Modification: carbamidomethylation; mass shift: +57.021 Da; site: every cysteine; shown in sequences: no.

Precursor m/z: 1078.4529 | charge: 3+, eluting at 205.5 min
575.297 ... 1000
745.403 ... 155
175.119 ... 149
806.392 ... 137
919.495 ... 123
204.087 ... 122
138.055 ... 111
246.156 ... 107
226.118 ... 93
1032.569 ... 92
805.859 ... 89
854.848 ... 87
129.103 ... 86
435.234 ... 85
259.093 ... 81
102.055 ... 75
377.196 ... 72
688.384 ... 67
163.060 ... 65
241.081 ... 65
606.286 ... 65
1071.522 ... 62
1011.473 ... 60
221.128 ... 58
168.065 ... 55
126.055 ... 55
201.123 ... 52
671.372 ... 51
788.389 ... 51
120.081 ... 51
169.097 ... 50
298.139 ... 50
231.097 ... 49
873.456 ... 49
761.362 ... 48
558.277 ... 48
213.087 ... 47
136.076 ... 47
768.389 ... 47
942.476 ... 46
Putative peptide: TFNKDTVIIVS[Phospho]EPS[Phospho]EDEES[Phospho]QGLPTMAR
Conf.: probable, 95%
PTMs: phosphorylation on S11, phosphorylation on S14 and phosphorylation on S19
Molecular formula: C127H208N33O57P3S
Error: +1.3 ppm
Cleavages seen: 11 of 26
Measured neutral mass: 3232.337 Da
Stretches of unproven order: T1-D5, T6-V7, V10-S19, P23-T24
Annotation: imm E at 102.055; imm F at 120.081; y1 at 175.119; internal TV at 201.123; a2 at 221.128; internal EE-CO at 231.097; internal EE-H2O at 241.081; y2 at 246.156; internal EE at 259.093; y3 at 377.196; y5-NH3 at 558.277; y5 at 575.297; b5 at 606.286; y6 at 688.384; y7 at 745.403; b7-H2O at 788.389; b7 at 806.392; y15-H3PO4²⁺ at 854.848; y8 at 873.456; b8 at 919.495; y9-H3PO4 at 942.476; b9 at 1032.569; y10-H3PO4 at 1071.522

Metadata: Sample species: Homo sapiens. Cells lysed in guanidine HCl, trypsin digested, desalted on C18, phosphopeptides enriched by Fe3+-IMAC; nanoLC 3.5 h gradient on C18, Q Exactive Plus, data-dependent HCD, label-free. Sample details: health: multiple myeloma; strain: AMO-1; extract: phosphopeptide enrichment (Fe3+-IMAC). Protease for the digest: trypsin. Tandem mass spectra were obtained on Q Exactive Plus by means of HCD fragmentation.